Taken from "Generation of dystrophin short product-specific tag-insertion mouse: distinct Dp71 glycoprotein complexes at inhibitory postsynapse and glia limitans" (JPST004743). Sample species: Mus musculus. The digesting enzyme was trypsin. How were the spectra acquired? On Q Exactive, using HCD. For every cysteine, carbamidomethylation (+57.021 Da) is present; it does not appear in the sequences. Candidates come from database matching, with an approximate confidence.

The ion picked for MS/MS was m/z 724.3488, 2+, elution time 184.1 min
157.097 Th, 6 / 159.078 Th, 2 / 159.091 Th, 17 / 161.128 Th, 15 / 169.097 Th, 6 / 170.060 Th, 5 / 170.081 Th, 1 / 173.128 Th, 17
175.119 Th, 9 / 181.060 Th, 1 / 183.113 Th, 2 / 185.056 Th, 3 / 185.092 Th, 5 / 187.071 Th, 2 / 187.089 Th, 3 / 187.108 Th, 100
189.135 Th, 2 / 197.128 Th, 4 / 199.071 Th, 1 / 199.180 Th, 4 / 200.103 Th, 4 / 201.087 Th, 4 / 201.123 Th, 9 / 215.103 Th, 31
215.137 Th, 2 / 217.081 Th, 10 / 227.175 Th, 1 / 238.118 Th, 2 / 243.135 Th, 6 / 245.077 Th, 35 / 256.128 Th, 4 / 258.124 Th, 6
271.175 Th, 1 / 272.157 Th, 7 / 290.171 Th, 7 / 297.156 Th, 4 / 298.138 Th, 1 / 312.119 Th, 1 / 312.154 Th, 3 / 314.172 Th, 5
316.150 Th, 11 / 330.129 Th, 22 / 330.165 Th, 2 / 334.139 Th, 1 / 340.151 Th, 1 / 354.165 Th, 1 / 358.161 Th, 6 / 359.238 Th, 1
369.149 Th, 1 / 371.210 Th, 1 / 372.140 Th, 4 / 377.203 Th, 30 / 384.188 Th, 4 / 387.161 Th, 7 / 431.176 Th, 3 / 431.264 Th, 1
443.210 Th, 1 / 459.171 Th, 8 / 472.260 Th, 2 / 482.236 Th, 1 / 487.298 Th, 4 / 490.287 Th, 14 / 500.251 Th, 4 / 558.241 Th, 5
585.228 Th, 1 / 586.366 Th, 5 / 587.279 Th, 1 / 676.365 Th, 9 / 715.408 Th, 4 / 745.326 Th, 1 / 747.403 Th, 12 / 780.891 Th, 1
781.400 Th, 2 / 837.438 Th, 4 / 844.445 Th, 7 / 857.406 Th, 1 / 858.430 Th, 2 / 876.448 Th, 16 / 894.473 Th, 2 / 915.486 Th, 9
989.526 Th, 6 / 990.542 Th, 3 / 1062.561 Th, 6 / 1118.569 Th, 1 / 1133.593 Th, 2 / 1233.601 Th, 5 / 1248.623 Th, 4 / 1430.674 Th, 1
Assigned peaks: 161.128: y1 +K[Methyl]; 290.171: y2 +E; 377.203: y3 +S; 490.287: y4 +I; 676.365: y5 +W; 747.403: y6 +A; 876.448: y7 +E; 989.526: y8 +I; 1118.569: y9 +E; 1233.601: y10 +D; 215.103: b2 +DV; 330.129: b3 +D; 459.171: b4 +E; 272.157: y2-H2O; 858.430: y7-H2O; 312.119: b3-H2O; 187.108: a2; 431.176: a4; 173.128: int. IS-CO; 183.113: int. IS-H2O; 199.071: int. SE-H2O; 201.087: int. EA; 201.123: int. IS; 217.081: int. SE; 243.135: int. EI; 245.077: int. DE; 258.124: int. AW; 312.154: int. ISE-H2O; 314.172: int. IEA; 330.165: int. ISE; 340.151: int. DEI-H2O; 358.161: int. DEI; 371.210: int. AWI; 500.251: int. IEAW; 159.091: imm(W)
Best candidate: DVDEIEAWISEK[Methyl] - moderate, 65%; DVDEIEAWISE[Methyl]K - very weak, 25%
Too few site-determining ions to place the modification firmly.
Source protein: Spectrin alpha chain, non-erythrocytic 1 (Sptan1, P16546)
Residues: 1559-1570
Precursor neutral mass: 1446.683 Da